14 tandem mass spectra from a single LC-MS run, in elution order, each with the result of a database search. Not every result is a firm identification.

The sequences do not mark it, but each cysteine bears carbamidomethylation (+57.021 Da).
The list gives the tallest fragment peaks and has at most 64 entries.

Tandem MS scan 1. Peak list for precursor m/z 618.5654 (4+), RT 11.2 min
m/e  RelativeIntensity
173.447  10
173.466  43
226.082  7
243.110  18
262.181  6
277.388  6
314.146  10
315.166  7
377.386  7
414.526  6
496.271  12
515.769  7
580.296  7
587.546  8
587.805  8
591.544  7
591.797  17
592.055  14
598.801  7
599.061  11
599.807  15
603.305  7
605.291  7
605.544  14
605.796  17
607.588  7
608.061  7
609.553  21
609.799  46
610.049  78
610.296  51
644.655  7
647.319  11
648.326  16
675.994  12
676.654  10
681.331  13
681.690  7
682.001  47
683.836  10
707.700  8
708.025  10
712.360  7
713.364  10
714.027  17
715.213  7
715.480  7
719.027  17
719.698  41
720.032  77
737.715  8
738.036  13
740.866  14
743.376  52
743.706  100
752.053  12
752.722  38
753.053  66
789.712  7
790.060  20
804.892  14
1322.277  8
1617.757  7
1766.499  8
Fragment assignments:
b3 315.166
b9++ 496.271
b10-H2O++ 515.769
b12-NH3++ 580.296
y10++ 599.807
y11++ 648.326
y19+++ 682.001
y12++ 683.836
y13++ 712.360
y20+++ 719.698
y20+++ iso1 720.032
y14++ 740.866
y21+++ 752.722
y21+++ iso1 753.053
y15++ 804.892
Sequence: TNVLGHLQQGGAPTPFDRNYGTK [0.90]
Mods: none; Theoretical neutral mass: 2470.2353 Da; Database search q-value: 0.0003; Neutral mass: 2470.232 Da; Order not fixed by the main ion series: T1-N2, G5-Q8, T14-K23

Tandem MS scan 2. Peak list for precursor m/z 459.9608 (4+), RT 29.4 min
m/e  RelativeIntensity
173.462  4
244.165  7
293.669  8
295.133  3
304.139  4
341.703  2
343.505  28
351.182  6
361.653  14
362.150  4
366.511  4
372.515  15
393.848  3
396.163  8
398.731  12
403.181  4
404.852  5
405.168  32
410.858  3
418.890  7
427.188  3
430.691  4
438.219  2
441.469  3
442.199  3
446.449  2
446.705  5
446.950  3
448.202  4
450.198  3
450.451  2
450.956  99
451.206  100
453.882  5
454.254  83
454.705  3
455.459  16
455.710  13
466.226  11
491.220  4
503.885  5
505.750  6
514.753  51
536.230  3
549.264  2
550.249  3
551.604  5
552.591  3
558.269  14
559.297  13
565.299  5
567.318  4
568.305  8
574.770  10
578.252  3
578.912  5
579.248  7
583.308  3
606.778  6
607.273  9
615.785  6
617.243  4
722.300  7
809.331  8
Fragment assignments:
y5++ 293.669
b5-H2O++ 295.133
b5++ 304.139
y9+++ 343.505
y6++ 351.182
b6++ 361.653
y10+++ 372.515
b7-H2O++ 396.163
b7++ 405.168
y11+++ 410.858
prec-H2O++++ 455.459
prec-H2O++++ iso1 455.710
y8++ 466.226
y9-H2O++ 505.750
y9++ 514.753
b4 536.230
y10-H2O++ 549.264
y10++ 558.269
y11-H2O++ 606.778
b5 607.273
y11++ 615.785
b11-H2O++ 617.243
b6 722.300
b7 809.331
Sequence: YKEDADSPTEDGEKPR [0.90]
Mods: none; Theoretical neutral mass: 1835.8174 Da; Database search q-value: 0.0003; Neutral mass: 1835.814 Da; Order not fixed by the main ion series: Y1-D4, T9-E10, G12-R16

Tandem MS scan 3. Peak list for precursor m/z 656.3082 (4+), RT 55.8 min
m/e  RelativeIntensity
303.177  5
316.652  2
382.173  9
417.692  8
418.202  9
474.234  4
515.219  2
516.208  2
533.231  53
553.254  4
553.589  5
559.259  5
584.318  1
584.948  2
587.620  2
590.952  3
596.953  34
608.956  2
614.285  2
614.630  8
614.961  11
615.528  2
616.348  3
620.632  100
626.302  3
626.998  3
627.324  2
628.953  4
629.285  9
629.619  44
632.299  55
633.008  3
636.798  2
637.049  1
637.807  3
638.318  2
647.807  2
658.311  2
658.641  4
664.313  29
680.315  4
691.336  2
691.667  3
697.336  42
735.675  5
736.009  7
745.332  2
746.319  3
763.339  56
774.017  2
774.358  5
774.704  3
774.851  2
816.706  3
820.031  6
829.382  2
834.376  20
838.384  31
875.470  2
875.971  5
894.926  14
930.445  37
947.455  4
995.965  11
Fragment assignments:
y2 303.177
y5++ 316.652
y6++ 382.173
y7++ 417.692
y3 418.202
y8++ 474.234
y4-H2O 515.219
y4-NH3 516.208
y4 533.231
b17+++ 559.259
b18+++ 596.953
y5-H2O 614.285
b19+++ 620.632
y5 632.299
b13++ 636.798
b20+++ 664.313
b14++ 680.315
b21+++ 697.336
b22+++ 735.675
b22+++ iso1 736.009
y6-H2O 745.332
y6-NH3 746.319
y6 763.339
b23+++ 774.017
b16++ 774.358
b24+++ 816.706
b17-H2O++ 829.382
y7 834.376
b17++ 838.384
b18++ 894.926
b19++ 930.445
y8 947.455
b20++ 995.965
Sequence: SRGTSTQGTSTHASSTQLAMVDDQR [0.99]
Mods: none; Theoretical neutral mass: 2621.2100 Da; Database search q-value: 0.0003; Neutral mass: 2621.204 Da; Order not fixed by the main ion series: S1-A13, S15-T16

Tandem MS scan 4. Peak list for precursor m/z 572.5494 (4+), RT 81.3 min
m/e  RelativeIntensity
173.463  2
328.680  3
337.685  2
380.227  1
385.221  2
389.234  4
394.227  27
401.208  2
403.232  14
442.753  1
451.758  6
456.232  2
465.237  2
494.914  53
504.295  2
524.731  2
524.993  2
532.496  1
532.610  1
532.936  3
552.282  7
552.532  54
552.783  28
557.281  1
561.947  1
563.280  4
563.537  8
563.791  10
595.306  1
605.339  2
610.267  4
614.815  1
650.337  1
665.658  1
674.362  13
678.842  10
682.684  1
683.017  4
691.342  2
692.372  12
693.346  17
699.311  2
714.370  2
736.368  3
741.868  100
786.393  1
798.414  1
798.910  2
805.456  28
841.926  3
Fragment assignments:
b6-H2O++ 337.685
b7-H2O++ 394.227
b7++ 403.232
b8-H2O++ 442.753
b8++ 451.758
y15+++ 494.914
b4 504.295
y16+++ 532.610
y18+++ 595.306
b5 605.339
b6-H2O 674.362
b6 692.372
y14++ 693.346
y15++ 741.868
y16++ 798.414
y16++ iso1 798.910
b7 805.456
y17++ 841.926
Sequence: RFTVTSLPPAASAASADPESRR [0.60] or anything else [0.40]
Neutral mass: 2286.168 Da

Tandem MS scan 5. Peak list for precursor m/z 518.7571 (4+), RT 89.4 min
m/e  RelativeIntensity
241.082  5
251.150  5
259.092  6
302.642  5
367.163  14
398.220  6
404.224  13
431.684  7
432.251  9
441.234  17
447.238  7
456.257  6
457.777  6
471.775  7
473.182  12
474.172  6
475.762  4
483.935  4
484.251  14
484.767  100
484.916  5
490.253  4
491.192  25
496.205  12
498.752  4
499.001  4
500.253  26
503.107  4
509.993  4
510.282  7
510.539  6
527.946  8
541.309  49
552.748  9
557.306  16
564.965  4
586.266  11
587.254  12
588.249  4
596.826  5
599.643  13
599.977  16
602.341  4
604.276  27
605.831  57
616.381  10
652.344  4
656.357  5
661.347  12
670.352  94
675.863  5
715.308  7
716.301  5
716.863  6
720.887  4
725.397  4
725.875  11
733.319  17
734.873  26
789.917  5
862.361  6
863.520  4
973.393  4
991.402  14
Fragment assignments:
int(EE-H2O) 241.082
int(EE) 259.092
y11+++ 404.224
y12+++ 447.238
y8++ 456.257
b4-H2O 473.182
y9-H2O++ 475.762
y9++ 484.767
y13+++ 490.253
b4 491.192
y14+++ 527.946
y10++ 541.309
b5-H2O 586.266
b5-NH3 587.254
y11-H2O++ 596.826
y16+++ 599.643
y16+++ iso1 599.977
b5 604.276
y11++ 605.831
y12-H2O++ 661.347
y12++ 670.352
b6-H2O 715.308
y13-H2O++ 725.875
b6 733.319
y13++ 734.873
b7 862.361
b8-H2O 973.393
b8 991.402
Sequence: QM(ox)SQLEEELGTAHRELGK [0.90]
Mods: oxidation on M2; Theoretical neutral mass: 2071.0004 Da; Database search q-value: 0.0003; Neutral mass: 2070.999 Da; Order not fixed by the main ion series: Q1-M2, S3-Q4, T11-K18

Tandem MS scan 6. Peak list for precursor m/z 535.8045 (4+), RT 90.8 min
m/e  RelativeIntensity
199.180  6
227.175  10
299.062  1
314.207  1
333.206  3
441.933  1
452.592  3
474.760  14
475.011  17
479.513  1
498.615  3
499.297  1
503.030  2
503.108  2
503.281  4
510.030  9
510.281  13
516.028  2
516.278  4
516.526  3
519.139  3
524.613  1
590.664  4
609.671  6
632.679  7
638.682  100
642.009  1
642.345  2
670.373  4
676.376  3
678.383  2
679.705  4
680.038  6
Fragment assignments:
a2 199.180
b2 227.175
b3 314.207
y8+++ 333.206
y13+++ 498.615
y4-H2O 499.297
b5-H2O 516.278
y15+++ 590.664
y16+++ 609.671
y17+++ 638.682
y18+++ 676.376
Sequence: LLSGYLPANVDRRPATLQR [0.90]
Mods: none; Theoretical neutral mass: 2139.1913 Da; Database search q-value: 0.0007; Neutral mass: 2139.189 Da; Order not fixed by the main ion series: Y5-L6, P7-D11, R12-R19

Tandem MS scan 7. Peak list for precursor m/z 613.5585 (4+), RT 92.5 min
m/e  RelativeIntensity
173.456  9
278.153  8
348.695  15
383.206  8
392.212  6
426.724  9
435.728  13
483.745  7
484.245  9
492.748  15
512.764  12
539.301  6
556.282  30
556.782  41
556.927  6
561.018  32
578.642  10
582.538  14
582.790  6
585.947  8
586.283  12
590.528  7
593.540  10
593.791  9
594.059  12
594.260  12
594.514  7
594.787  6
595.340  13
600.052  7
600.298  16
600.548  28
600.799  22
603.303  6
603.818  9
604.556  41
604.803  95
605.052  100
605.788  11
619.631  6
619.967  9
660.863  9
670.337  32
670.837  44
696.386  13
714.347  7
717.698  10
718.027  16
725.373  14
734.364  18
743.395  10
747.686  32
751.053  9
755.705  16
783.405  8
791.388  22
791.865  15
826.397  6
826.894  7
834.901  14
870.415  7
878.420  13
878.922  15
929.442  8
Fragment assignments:
y2 278.153
b6++ 348.695
b7-H2O++ 383.206
b7++ 392.212
b8-H2O++ 426.724
b8++ 435.728
b9-H2O++ 483.745
b9-NH3++ 484.245
b9++ 492.748
y10++ 512.764
y11++ 556.282
b10++ 556.782
y17+++ 585.947
y17+++ iso1 586.283
b5 595.340
y12-H2O++ 603.818
b11-NH3++ 605.788
y18+++ 619.631
y18+++ iso1 619.967
y13++ 670.337
b12++ 670.837
b6 696.386
b13++ 714.347
y14++ 734.364
b7 783.405
y15++ 791.388
y16-NH3++ 826.397
y16-NH3++ iso1 826.894
y16++ 834.901
y17++ 878.420
y17++ iso1 878.922
Sequence: RPPMLTSSNQDLSPHIAGVGDMK [0.90]
Mods: none; Theoretical neutral mass: 2450.2046 Da; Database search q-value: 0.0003; Neutral mass: 2450.205 Da; Order not fixed by the main ion series: R1-L5, D11-L12, P14-D21, M22-K23

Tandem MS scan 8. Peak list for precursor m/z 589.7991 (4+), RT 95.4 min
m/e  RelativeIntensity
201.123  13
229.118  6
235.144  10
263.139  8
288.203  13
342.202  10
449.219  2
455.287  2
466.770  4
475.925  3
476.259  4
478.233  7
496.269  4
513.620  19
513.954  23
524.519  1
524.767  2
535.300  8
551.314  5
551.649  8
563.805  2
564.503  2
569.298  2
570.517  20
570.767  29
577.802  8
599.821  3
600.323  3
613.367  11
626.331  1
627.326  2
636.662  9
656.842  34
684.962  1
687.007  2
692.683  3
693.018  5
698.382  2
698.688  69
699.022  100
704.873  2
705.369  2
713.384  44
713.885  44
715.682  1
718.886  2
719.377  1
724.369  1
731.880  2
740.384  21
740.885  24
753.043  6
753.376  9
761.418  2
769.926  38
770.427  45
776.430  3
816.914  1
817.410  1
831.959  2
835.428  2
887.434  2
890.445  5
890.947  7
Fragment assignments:
a2 235.144
b2 263.139
b3 449.219
y4 478.233
y18+++ 636.662
y19+++ 698.688
y19+++ iso1 699.022
y6 724.369
y20+++ 753.043
y20+++ iso1 753.376
b15++ 816.914
b15++ iso1 817.410
y7 887.434
b16++ 890.445
b16++ iso1 890.947
Sequence: VYWGTATTGKPHVAYFVPM(ox)SK [0.90]
Mods: oxidation on M19; Theoretical neutral mass: 2355.1722 Da; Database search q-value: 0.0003; Neutral mass: 2355.167 Da; Order not fixed by the main ion series: G4-A14, P18-K21

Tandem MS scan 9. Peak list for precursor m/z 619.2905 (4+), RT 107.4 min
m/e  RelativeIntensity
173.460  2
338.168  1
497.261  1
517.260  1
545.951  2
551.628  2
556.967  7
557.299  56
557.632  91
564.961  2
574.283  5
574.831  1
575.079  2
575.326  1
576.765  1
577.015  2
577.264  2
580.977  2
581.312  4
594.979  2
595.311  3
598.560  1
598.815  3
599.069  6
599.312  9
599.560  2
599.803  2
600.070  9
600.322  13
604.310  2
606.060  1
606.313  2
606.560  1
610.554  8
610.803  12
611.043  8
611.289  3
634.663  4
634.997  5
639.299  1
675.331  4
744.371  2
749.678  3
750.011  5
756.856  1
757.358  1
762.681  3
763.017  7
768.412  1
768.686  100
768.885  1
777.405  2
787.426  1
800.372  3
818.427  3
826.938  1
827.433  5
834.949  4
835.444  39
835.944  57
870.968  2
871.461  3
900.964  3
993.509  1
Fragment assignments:
y21++++ 576.765
y21++++ iso1 577.015
y21++++ iso2 577.264
y4 604.310
b8 744.371
y20+++ 749.678
y20+++ iso1 750.011
y13++ 756.856
y13++ iso1 757.358
y21+++ 768.686
y14++ 800.372
Sequence: GIGGM(ox)KPSMSDTNLAEAGHFFYK [0.80] or GIGGMKPSM(ox)SDTNLAEAGHFFYK [0.10]
These differ only in where the modification sits.
Neutral mass: 2473.133 Da

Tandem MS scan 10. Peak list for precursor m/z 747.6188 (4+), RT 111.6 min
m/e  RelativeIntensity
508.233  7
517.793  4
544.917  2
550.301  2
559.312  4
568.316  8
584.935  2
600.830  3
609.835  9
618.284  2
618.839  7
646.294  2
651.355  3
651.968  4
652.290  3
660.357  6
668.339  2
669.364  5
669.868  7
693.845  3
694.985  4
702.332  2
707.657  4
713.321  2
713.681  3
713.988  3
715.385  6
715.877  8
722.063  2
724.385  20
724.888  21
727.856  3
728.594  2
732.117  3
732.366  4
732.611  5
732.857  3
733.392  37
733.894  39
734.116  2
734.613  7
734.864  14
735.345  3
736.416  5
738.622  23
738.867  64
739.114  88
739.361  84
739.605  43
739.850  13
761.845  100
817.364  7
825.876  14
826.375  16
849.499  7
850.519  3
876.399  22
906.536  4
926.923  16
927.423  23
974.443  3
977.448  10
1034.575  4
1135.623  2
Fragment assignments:
y14+++ 508.233
b10++ 517.793
b11-H2O++ 559.312
b11++ 568.316
b12-H2O++ 609.835
y17+++ 618.284
b12++ 618.839
y18+++ 651.968
b13-H2O++ 660.357
b13++ 669.364
b13++ iso1 669.868
y13++ 713.321
b14-H2O++ 724.385
b14-H2O++ iso1 724.888
b14++ 733.392
b14++ iso1 733.894
b7 736.416
y14++ 761.845
y15-NH3++ 817.364
y15++ 825.876
y15++ iso1 826.375
b8 849.499
y16++ 876.399
y17++ 926.923
y17++ iso1 927.423
y18++ 977.448
b10 1034.575
b11 1135.623
Sequence: APLHGFILGQTTTQPGGSIHFGCNTGYR [0.90]
Mods: only the fixed ones; Theoretical neutral mass: 2986.4508 Da; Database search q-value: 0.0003; Neutral mass: 2986.446 Da; Order not fixed by the main ion series: A1-I7, G9-Q10, G16-R28

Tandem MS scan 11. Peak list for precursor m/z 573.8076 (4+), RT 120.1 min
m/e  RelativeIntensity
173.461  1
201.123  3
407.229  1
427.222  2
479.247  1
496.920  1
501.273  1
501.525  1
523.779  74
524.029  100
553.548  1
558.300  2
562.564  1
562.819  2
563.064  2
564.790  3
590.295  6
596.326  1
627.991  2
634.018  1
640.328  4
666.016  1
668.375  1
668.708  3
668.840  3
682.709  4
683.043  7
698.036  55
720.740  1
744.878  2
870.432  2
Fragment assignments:
b2 201.123
y11+++ 427.222
y13+++ 479.247
y19++++ 523.779
y19++++ iso1 524.029
y16+++ 590.295
y17+++ 627.991
y11++ 640.328
y12++ 668.840
y19+++ 698.036
Sequence: SLPLIGFEVGPPEAGERPDRR [0.90]
Mods: none; Theoretical neutral mass: 2291.2022 Da; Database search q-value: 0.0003; Neutral mass: 2291.201 Da; Order not fixed by the main ion series: S1-L2, P3-L4, G6-E8, P11-R21

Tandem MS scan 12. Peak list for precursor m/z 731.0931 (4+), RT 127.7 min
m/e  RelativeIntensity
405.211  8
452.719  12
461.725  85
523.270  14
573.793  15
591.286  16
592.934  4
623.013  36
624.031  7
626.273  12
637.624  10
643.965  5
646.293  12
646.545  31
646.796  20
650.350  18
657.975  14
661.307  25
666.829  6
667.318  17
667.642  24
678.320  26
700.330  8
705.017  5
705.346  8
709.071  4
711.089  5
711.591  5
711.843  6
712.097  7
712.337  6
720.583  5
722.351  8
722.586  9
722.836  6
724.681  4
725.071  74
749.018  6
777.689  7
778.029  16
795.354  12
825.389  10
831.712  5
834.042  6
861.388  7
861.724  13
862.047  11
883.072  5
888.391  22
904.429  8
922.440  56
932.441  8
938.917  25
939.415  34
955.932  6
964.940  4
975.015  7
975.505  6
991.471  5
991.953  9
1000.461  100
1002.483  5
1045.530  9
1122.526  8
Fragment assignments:
y3 405.211
y7-H2O++ 452.719
y7++ 461.725
b9++ 523.270
b10++ 573.793
y4 591.286
y15+++ 626.273
b11++ 666.829
b17+++ 667.318
y5 678.320
b12-NH3++ 722.351
b20+++ 777.689
b20+++ iso1 778.029
y13++ 795.354
y6 825.389
y14++ 888.391
y7-H2O 904.429
y7 922.440
b8 932.441
y15++ 938.917
y15++ iso1 939.415
b16-H2O++ 955.932
b16++ 964.940
b17-NH3++ 991.953
b17++ 1000.461
b9 1045.530
b19++ 1122.526
Sequence: LVRFGDEDITWQDEHSAPFSWETR [0.90]
Mods: none; Theoretical neutral mass: 2920.3416 Da; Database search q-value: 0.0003; Neutral mass: 2920.343 Da; Order not fixed by the main ion series: L1-D8, Q12-S16, E22-R24

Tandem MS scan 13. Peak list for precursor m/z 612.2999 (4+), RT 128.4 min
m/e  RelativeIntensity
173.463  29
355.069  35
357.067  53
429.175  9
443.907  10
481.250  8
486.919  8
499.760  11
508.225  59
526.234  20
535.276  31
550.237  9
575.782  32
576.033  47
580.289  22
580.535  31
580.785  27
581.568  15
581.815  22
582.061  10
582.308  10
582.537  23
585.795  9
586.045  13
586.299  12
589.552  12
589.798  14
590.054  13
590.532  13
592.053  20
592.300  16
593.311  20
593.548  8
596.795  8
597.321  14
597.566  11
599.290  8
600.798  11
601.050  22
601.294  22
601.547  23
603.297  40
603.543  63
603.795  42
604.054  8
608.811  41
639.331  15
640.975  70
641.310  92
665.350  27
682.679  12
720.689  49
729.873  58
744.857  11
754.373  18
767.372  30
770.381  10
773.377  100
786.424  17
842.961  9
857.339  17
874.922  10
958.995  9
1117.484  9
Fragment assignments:
y11+++ 443.907
y12+++ 486.919
y8++ 499.760
y9++ 535.276
y20++++ 580.289
y20++++ iso1 580.535
y20++++ iso2 580.785
y10++ 608.811
y16+++ 639.331
y11++ 665.350
y18+++ 720.689
y12++ 729.873
y19+++ 754.373
y20+++ 773.377
y13++ 786.424
y14++ 842.961
b9-H2O 857.339
b11 1117.484
Sequence: GAGTDEACLIEIFASRSNEHIR [0.99]
Mods: only the fixed ones; Theoretical neutral mass: 2445.1707 Da; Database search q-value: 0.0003; Neutral mass: 2445.170 Da; Order not fixed by the main ion series: G1-A2, D5-E6, A7-C8, S15-R22

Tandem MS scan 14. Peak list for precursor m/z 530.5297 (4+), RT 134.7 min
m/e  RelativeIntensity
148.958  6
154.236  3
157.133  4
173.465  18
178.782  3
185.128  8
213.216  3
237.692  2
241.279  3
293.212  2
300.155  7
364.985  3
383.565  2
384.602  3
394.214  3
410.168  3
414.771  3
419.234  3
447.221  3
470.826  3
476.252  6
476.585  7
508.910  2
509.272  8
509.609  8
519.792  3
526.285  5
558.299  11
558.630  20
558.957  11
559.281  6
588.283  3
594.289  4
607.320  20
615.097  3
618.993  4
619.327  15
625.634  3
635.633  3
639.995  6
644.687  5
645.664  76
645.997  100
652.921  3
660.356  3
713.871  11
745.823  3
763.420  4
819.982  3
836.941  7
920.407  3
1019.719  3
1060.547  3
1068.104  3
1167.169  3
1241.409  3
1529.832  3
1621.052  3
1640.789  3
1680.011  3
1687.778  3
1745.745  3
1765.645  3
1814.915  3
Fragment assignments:
a2 157.133
b2 185.128
b3 300.155
int(FFV) 394.214
int(DFF) 410.168
b4 447.221
y12+++ 476.252
y12+++ iso1 476.585
y13+++ 509.272
y13+++ iso1 509.609
y14+++ 558.299
y14+++ iso1 558.630
b5 594.289
y15+++ 607.320
y16+++ 645.664
y16+++ iso1 645.997
y12++ 713.871
y13++ 763.420
y14++ 836.941
Sequence: ALDFFVPALHYEVDAQRK [0.90]
Mods: none; Theoretical neutral mass: 2118.0898 Da; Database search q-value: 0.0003; Neutral mass: 2118.090 Da; Order not fixed by the main ion series: A1-L2, P7-K18

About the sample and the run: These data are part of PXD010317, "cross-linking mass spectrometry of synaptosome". Source organism: Mus musculus. The sample: run type: fraction series; strain: C57BL/6; material: hippocampus; extract: synaptosome fraction; treatment: DSSO cross-linking; fraction: SCX fraction 18. Peptides were generated by digestion with trypsin. The instrument was LTQ Orbitrap Elite, and the fragmentation method was CID.